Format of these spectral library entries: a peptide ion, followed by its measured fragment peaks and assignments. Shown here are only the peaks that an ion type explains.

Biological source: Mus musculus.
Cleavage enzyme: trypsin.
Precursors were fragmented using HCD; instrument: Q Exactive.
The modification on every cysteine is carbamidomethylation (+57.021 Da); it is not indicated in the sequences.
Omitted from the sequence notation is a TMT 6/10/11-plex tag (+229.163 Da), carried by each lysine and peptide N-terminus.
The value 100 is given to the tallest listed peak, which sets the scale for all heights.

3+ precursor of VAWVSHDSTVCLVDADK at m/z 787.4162
1049.555  8 = y7
889.518  10 = y6
776.437  20 = y5
772.457  32 = b5
754.444  13 = b5-H2O
685.424  34 = b4
677.366  34 = y4
657.430  4 = a4
647.345  8 = b10-H2O^2+
606.816  8 = b9^2+
597.810  35 = b9-H2O^2+
586.355  38 = b3
562.340  39 = y3
558.361  9 = a3
556.291  18 = b8^2+
547.286  17 = b8-H2O^2+
512.775  77 = b7^2+
503.770  5 = b7-H2O^2+
491.303  12 = y2
455.261  7 = b6^2+
446.255  11 = b6-H2O^2+
400.276  27 = b2
376.276  100 = y1
340.125  13 = SHD internal
329.239  19 = b1
322.114  7 = SHD-H2O internal
301.244  8 = a1
274.122  4 = CL internal
253.093  18 = HD internal
246.127  8 = CL-CO internal
230.170  91 = intact tag
225.098  11 = SH internal
197.104  4 = SH-CO internal
133.043  4 = Imm-C(cam)
110.072  61 = Imm-H
Chance of being right: 99%